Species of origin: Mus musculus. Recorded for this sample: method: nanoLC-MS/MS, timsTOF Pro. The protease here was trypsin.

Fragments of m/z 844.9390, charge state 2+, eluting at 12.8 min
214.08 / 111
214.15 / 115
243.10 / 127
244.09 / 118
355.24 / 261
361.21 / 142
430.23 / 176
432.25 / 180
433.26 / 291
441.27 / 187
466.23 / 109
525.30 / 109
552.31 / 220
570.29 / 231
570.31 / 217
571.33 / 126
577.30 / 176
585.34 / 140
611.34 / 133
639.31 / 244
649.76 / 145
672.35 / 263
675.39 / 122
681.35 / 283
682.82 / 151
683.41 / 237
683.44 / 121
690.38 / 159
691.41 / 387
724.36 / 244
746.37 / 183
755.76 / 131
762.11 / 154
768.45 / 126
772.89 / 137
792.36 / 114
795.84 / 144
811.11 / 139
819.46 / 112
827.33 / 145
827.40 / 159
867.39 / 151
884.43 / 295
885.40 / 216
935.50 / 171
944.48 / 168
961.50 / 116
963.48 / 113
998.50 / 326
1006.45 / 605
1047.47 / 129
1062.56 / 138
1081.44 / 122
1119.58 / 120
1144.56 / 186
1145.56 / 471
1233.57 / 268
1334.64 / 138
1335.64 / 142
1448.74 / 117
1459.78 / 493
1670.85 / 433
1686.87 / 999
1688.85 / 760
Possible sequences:
1. (cam)-ALITNIC(cam)DGELASVR - 40%
2. other - 60%
Annotated peaks: a2 214.15; b3 355.24; y3 361.21; y4 432.25; b5-H2O 552.31; b5 570.31; b6 683.41; y13^2 724.36; y9 1006.45; y11 1233.57; y12 1334.64; y12 M+1 1335.64; p 1688.85